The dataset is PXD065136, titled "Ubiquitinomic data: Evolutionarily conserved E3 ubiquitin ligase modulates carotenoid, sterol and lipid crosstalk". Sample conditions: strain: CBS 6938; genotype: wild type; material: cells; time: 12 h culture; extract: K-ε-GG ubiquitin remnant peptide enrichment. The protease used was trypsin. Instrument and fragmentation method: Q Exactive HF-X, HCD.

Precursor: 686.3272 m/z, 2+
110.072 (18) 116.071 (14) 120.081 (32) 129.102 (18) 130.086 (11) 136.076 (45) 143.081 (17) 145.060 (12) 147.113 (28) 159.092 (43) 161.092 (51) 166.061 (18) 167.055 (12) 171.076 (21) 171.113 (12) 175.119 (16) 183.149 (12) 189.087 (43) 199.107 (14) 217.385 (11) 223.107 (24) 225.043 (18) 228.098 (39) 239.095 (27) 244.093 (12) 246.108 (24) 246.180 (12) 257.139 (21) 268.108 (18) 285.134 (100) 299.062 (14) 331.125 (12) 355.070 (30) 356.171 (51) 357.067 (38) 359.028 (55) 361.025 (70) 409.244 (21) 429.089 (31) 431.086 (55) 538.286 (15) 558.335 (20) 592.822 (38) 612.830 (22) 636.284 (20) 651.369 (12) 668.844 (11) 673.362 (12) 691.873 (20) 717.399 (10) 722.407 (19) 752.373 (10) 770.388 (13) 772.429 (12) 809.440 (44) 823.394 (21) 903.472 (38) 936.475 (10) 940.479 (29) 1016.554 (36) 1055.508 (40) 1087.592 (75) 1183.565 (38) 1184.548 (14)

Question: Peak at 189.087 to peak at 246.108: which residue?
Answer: Taking the difference yields 57.021, in agreement with glycine (G), residue mass 57.021.

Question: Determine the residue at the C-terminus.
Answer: K = lysine.

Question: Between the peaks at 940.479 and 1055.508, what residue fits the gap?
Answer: Taking the difference yields 115.029, in agreement with aspartate (D), residue mass 115.027.

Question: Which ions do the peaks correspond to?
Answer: 147.113 (y1), 246.180 (y2), 409.244 (y3), 538.286 (y4), 651.369 (y5), 722.407 (y6), 809.440 (y7), 940.479 (y8), 1055.508 (y9), 1183.565 (y11), 189.087 (b2), 246.108 (b3), 129.102 (y1-H2O), 130.086 (y1-NH3), 171.076 (b2-H2O), 228.098 (b3-H2O), 161.092 (a2), 244.093 (int GAD), 331.125 (int SGAD), 136.076 (imm(Y))

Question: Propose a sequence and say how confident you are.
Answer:
1. TSGADMSALEYVK [0.99]